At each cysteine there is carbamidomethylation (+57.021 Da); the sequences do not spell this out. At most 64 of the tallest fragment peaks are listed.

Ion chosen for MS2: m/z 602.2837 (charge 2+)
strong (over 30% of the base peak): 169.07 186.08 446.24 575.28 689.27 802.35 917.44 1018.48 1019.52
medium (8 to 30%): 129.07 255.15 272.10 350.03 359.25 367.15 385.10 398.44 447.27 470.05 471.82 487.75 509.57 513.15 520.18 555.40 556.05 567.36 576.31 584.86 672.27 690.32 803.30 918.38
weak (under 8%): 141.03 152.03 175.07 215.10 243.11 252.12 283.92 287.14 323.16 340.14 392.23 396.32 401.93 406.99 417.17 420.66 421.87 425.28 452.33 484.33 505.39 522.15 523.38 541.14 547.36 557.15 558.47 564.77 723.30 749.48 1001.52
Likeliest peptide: GQTDLNESSPR
P(correct): 0.99
Error: +0.1 ppm; Explained intensity: 66%; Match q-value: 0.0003; Taxon: Solanum lycopersicum
Assigned peaks:
- b2-NH3, 169.07
- y1, 175.07
- b2, 186.08
- y2-NH3, 255.15
- y2, 272.10
- b3, 287.14
- y3, 359.25
- b4-NH3, 385.10
- y4, 446.24
- y4 isotope, 447.27
- y5, 575.28
- y5 isotope, 576.31
- y6-NH3, 672.27
- y6, 689.27
- y6 isotope, 690.32
- y7, 802.35
- y7 isotope, 803.30
- y8, 917.44
- y8 isotope, 918.38
- y9, 1018.48
- y9 isotope, 1019.52

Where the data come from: Material from Solanum lycopersicum was analysed. Plastoglobules were isolated from chloroplasts of mature green tomato fruit and chromoplasts of ripe red fruit. Their proteomes were compared to test whether chromoplast plastoglobules act as a carotenoid biosynthesis platform. Two independent biological replicates were analysed per plastid type. Sample conditions: strain: Micro-Tom; material: fruit plastoglobules. Protease for the digest: trypsin. Tandem mass spectra were obtained on Orbitrap Exploris 480. Fragments were measured at unit resolution, so match them within 0.5 m/z.